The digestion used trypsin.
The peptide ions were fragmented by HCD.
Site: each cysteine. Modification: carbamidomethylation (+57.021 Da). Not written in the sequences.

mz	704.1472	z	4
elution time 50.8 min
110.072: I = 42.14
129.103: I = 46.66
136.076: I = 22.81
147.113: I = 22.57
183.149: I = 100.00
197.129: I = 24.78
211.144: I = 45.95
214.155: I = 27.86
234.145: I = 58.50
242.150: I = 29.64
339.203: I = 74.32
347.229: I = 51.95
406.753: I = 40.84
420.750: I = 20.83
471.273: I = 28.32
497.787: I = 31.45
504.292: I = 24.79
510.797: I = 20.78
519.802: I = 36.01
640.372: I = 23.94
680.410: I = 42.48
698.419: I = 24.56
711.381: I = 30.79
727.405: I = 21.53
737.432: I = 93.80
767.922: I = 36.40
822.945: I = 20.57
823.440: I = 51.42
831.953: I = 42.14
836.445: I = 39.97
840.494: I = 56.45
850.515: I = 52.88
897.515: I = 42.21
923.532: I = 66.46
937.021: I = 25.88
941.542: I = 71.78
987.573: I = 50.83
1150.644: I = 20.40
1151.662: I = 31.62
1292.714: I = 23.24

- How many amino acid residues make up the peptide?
  25 residues.

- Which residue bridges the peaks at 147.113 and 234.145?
  Observed 87.032, residue mass 87.032, matched to serine (S).

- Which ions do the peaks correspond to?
  PI-CO internal = 183.149; y7 = 737.432; PIQ internal = 339.203; b8 = 941.542; b8-H2O = 923.532; y2 = 234.145; b7 = 840.494; y8 = 850.515; y3 = 347.229; y15-NH3^2 = 823.440; y9 = 987.573; y1-H2O = 129.103; PI internal = 211.144; y6 = 680.410; imm(H) = 110.072; y15^2 = 831.953; y14^2 = 767.922; b9^2 = 519.802; y13^2 = 711.381; IQ internal = 242.150; b8^2 = 471.273; IQ-CO internal = 214.155; y17^2 = 937.021; b11^2 = 640.372; y12 = 1292.714; imm(Y) = 136.076; y1 = 147.113; b6 = 727.405; b7^2 = 420.750; b9-H2O^2 = 510.797; y15-H2O^2 = 822.945; y10 = 1150.644

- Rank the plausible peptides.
  KDVRDILTPIQIEAAYHLGPHVISK
Reliability: 99%

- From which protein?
  Integrin alpha-4 (ITGA4, P13612, Homo sapiens), residues 566 to 590.

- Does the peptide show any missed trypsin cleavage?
  2, located after K1 and R4.

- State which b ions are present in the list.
  b6, b7, b8, b9 and b11.

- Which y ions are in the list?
  y1, y2, y3, y6, y7, y8, y9, y10, y12, y13, y14, y15 and y17.